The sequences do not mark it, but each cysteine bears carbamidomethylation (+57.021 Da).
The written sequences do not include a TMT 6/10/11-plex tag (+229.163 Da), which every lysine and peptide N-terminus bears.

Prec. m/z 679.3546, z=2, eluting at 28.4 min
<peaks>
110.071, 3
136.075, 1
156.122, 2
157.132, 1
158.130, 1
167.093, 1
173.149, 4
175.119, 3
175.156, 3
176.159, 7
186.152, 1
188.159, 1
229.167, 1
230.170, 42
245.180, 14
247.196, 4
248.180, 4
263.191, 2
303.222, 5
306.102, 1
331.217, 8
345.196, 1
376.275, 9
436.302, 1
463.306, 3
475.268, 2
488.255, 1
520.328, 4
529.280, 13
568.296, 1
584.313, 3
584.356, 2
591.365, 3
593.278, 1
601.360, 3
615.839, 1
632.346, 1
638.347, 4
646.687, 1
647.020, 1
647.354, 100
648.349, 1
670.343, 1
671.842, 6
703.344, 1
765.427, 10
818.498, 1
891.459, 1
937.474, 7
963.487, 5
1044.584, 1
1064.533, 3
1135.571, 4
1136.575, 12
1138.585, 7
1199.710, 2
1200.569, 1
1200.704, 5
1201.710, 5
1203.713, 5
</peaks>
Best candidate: TM(+15.99)DSSAGSK
Posterior probability: 90%
PTMs: oxidation on M2; Elemental formula: C49[13C]8H98N12[15N]2O21S; Error: -1.1 ppm; Matched intensity: 60%; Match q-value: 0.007; From protein: DnaJ homolog subfamily A member 3, mitochondrial (Dnaja3, Q99M87); Position in protein: 450-458; Precursor neutral mass: 1356.695 Da
Peaks accounted for:
<peaks>
110.071, 3 [?]
136.075, 1 [?]
156.122, 2 [?]
157.132, 1 [?]
158.130, 1 [?]
167.093, 1 [?]
173.149, 4 [?]
175.119, 3 [?]
175.156, 3 [?]
176.159, 7 [?]
186.152, 1 [?]
188.159, 1 [?]
229.167, 1 [?]
230.170, 42 [tag ion]
245.180, 14 [?]
247.196, 4 [?]
248.180, 4 [?]
263.191, 2 [?]
303.222, 5 [a1]
306.102, 1 [?]
331.217, 8 [b1]
345.196, 1 [?]
376.275, 9 [y1]
436.302, 1 [?]
463.306, 3 [y2]
475.268, 2 [?]
488.255, 1 [?]
520.328, 4 [y3]
529.280, 13 [b3-64]
568.296, 1 [?]
584.313, 3 [?]
584.356, 2 [?]
591.365, 3 [y4]
593.278, 1 [b3]
601.360, 3 [?]
615.839, 1 [?]
632.346, 1 [?]
638.347, 4 [?]
646.687, 1 [?]
647.020, 1 [?]
647.354, 100 [parent-64^2]
648.349, 1 [?]
670.343, 1 [parent-18^2]
671.842, 6 [?]
703.344, 1 [b5-64]
765.427, 10 [y6]
818.498, 1 [?]
891.459, 1 [?]
937.474, 7 [?]
963.487, 5 [y8-64]
1044.584, 1 [?]
1064.533, 3 [?]
1135.571, 4 [?]
1136.575, 12 [?]
1138.585, 7 [?]
1199.710, 2 [?]
1200.569, 1 [?]
1200.704, 5 [?]
1201.710, 5 [?]
1203.713, 5 [?]
</peaks>

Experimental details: Source organism: Mus musculus. Recorded for this sample: material: CD4+ T cell blasts; extract: streptavidin affinity purification; mixed: p110δ-AviTag vs control pull-down, unstimulated vs TCR-stimulated. For digestion, trypsin was used. Data were collected with HCD fragmentation on Q Exactive Plus.